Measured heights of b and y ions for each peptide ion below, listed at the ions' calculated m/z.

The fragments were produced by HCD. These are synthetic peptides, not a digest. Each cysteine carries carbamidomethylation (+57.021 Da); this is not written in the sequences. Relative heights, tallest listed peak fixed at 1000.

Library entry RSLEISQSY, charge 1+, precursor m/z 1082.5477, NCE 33
[
244.140 | 129 = b2+
486.267 | 1000 = b4+
599.351 | 142 = b5+
686.383 | 197 = b6+
814.442 | 174 = b7+
901.474 | 409 = b8+
]

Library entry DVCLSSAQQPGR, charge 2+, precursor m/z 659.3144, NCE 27
[
175.119 | 20 = y1+
215.103 | 95 = b2+
329.193 | 489 = y3+
375.133 | 505 = b3+
415.709 | 7 = y8++
457.252 | 155 = y4+
472.251 | 9 = y9++
488.217 | 103 = b4+
552.267 | 225 = y10++
575.249 | 69 = b5+
585.310 | 182 = y5+
601.801 | 4 = y11++
656.347 | 186 = y6+
662.281 | 8 = b6+
733.319 | 28 = b7+
743.379 | 386 = y7+
830.411 | 1000 = y8+
861.377 | 19 = b8+
943.496 | 372 = y9+
989.436 | 46 = b9+
1103.526 | 172 = y10+
]

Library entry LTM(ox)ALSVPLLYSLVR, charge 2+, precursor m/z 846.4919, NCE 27
[
175.119 | 27 = y1+
215.139 | 10 = b2+
274.187 | 7 = y2+
362.174 | 76 = b3+
387.271 | 6 = y3+
433.212 | 234 = b4+
474.303 | 36 = y4+
480.797 | 7 = y8++
546.296 | 87 = b5+
633.328 | 33 = b6+
637.367 | 46 = y5+
732.396 | 37 = b7+
739.426 | 12 = y13++
750.451 | 26 = y6+
789.950 | 9 = y14++
863.535 | 13 = y7+
960.588 | 1000 = y8+
1059.656 | 198 = y9+
1146.688 | 575 = y10+
1259.772 | 169 = y11+
1330.809 | 126 = y12+
1477.845 | 13 = y13+
]

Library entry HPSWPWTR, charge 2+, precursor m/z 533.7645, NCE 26
[
175.119 | 49 = y1+
235.119 | 1000 = b2+
322.151 | 26 = b3+
373.193 | 15 = y5++
462.246 | 9 = y3+
465.235 | 920 = y7++
508.230 | 11 = b4+
559.299 | 290 = y4+
745.378 | 250 = y5+
832.410 | 760 = y6+
892.410 | 8 = b7+
929.463 | 787 = y7+
]

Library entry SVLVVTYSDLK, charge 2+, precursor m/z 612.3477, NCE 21
[
147.113 | 41 = y1+
187.108 | 447 = b2+
260.197 | 62 = y2+
300.192 | 592 = b3+
375.224 | 98 = y3+
399.260 | 403 = b4+
413.221 | 13 = y7++
462.256 | 76 = y4+
462.755 | 14 = y8++
498.329 | 126 = b5+
519.297 | 388 = y9++
599.376 | 47 = b6+
625.319 | 168 = y5+
726.367 | 431 = y6+
762.440 | 11 = b7+
825.435 | 1000 = y7+
849.472 | 40 = b8+
924.504 | 562 = y8+
964.499 | 23 = b9+
1037.588 | 577 = y9+
1077.583 | 14 = b10+
]

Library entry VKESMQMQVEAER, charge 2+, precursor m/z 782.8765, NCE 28
[
175.119 | 346 = y1+
228.171 | 304 = b2+
357.213 | 341 = b3+
504.241 | 120 = y4+
603.310 | 122 = y5+
733.342 | 469 = y12++
862.409 | 294 = y7+
990.467 | 350 = y8+
1121.508 | 115 = y9+
1208.540 | 455 = y10+
1337.582 | 1000 = y11+
]

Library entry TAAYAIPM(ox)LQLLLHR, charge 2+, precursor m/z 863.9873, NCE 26
[
173.092 | 30 = b2+
175.119 | 34 = y1+
244.129 | 96 = b3+
312.178 | 43 = y2+
407.193 | 68 = b4+
425.262 | 51 = y3+
478.230 | 344 = b5+
538.346 | 28 = y4+
568.834 | 207 = y9++
591.314 | 167 = b6+
625.376 | 45 = y10++
651.430 | 24 = y5+
660.895 | 18 = y11++
742.426 | 36 = y12++
777.945 | 32 = y13++
779.489 | 29 = y6+
892.573 | 19 = y7+
948.486 | 5 = b9+
1039.608 | 20 = y8+
1136.661 | 1000 = y9+
1189.629 | 8 = b11+
1249.745 | 94 = y10+
1302.713 | 7 = b12+
1320.782 | 78 = y11+
1483.845 | 9 = y12+
1552.856 | 9 = b14+
]

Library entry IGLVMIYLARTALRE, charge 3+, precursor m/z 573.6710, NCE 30
[
148.060 | 25 = y1+
171.113 | 99 = b2+
284.197 | 160 = b3+
383.265 | 20 = b4+
408.738 | 15 = y7++
465.280 | 17 = y8++
514.306 | 11 = b5+
546.812 | 129 = y9++
589.330 | 10 = y5+
603.354 | 267 = y10++
668.874 | 1000 = y11++
718.408 | 748 = y12++
774.950 | 255 = y13++
803.461 | 974 = y14++
]